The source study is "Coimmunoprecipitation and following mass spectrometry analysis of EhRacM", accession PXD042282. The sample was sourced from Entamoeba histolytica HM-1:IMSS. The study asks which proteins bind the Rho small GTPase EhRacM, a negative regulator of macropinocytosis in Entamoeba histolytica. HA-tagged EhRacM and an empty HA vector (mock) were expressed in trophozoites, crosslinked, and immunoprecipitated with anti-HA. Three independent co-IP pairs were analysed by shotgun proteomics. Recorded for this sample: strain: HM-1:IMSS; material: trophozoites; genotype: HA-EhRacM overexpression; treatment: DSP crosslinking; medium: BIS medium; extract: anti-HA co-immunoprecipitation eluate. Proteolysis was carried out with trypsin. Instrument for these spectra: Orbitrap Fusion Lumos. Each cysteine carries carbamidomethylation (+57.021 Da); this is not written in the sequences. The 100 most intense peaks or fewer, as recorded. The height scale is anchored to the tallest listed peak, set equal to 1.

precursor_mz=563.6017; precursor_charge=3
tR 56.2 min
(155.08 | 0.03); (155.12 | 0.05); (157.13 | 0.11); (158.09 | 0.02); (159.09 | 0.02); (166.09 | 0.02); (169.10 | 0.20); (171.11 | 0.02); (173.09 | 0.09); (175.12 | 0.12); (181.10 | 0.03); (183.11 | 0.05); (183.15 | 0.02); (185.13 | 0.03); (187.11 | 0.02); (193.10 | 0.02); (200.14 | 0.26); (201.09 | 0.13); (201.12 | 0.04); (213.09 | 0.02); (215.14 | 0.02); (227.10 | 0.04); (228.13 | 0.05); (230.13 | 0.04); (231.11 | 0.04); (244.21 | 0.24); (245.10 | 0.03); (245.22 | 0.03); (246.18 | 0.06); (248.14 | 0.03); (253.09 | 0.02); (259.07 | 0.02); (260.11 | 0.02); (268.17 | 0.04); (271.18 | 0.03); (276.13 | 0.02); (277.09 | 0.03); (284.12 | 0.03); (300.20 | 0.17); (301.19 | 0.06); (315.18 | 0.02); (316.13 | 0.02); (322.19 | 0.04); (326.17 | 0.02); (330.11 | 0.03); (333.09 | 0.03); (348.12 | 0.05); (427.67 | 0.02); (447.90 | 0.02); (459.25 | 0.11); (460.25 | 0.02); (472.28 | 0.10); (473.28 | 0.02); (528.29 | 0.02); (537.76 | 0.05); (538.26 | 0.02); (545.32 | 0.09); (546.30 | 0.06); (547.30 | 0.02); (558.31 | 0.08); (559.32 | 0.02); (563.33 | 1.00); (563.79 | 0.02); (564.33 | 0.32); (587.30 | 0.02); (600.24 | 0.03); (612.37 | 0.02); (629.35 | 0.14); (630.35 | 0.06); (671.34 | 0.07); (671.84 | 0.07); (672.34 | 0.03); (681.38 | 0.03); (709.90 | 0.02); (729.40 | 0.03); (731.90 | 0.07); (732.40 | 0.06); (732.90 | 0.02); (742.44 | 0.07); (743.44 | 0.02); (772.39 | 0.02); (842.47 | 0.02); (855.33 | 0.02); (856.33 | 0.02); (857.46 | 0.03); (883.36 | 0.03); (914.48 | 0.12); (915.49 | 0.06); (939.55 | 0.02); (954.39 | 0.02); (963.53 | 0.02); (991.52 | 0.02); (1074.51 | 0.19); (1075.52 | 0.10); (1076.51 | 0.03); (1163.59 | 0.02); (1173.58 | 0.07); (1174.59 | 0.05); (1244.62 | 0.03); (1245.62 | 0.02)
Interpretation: AEM(+15.99)PAVCGDIAVHFR (secure, 99%)
Mods: oxidation on M3; Monoisotopic mass: 1687.7810 Da; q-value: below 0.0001; Protein match: Uncharacterized protein (EHI_083620, C4M946); Neutral mass: 1687.783 Da; Stretches of unproven order: A1-E2
Fragment ions: 158.09 (y1-NH3) | 173.09 (a2) | 175.12 (y1) | 201.09 (b2) | 230.13 (y3 2+) | 268.17 (internal-PAV) | 284.12 (b3-CH4SO) | 315.18 (y5 2+) | 316.13 (internal-M(+15.99)PA) | 322.19 (y2) | 330.11 (b3-H2O) | 333.09 (internal-CGD) | 348.12 (b3) | 447.90 (y12 3+) | 459.25 (y3) | 460.25 (y3 13C) | 537.76 (y9 2+) | 538.26 (y9 2+ 13C) | 558.31 (y4) | 559.32 (y4 13C) | 587.30 (y10 2+) | 600.24 (internal-PAVCGD) | 629.35 (y5) | 630.35 (y5 13C) | 671.34 (y12 2+) | 671.84 (y12 2+ 13C) | 672.34 (y12 2+ 13C2) | 742.44 (y6) | 743.44 (y6 13C) | 857.46 (y7) | 883.36 (b9-CH4SO) | 914.48 (y8) | 915.49 (y8 13C) | 1074.51 (y9) | 1075.52 (y9 13C) | 1076.51 (y9 13C2) | 1173.58 (y10) | 1174.59 (y10 13C) | 1244.62 (y11) | 1245.62 (y11 13C)